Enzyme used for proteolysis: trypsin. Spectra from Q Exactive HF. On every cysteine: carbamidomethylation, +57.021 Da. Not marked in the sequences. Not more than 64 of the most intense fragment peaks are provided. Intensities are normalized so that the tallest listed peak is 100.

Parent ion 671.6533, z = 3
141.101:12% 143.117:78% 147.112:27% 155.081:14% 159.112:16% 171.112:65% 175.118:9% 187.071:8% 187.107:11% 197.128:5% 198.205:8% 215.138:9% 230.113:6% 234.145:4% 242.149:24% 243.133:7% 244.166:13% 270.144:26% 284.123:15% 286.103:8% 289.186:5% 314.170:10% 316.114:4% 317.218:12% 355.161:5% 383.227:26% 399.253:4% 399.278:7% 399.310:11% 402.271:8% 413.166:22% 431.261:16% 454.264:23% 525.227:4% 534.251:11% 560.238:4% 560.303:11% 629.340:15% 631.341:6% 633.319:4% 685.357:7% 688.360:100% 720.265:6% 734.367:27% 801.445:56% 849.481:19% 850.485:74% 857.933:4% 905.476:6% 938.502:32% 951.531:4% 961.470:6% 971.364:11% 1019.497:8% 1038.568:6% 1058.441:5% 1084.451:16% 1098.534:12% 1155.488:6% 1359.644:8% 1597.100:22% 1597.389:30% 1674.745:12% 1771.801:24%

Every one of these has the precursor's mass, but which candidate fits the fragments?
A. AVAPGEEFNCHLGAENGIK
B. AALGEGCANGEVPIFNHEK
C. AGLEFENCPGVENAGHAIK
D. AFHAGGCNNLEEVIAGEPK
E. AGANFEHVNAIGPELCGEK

A
Matching the b and y ions to the spectrum gives 15 for A, 1 for B, 4 for C, 3 for D and 1 for E.

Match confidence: 0.99
Explained peaks:
y1	147.112
y3	317.218
y3^2	159.112
y4	431.261
y5	560.303
y6	631.341
y7	688.360
y8	801.445
y9	938.502
y10	1098.534
y12	1359.644
y15	1674.745
y16	1771.801
b2	171.112
b3	242.149
a2	143.117
internal PG	155.081
internal GE	187.071
internal PGE	284.123
internal GEE	316.114
internal APGE	355.161
internal PGEE	413.166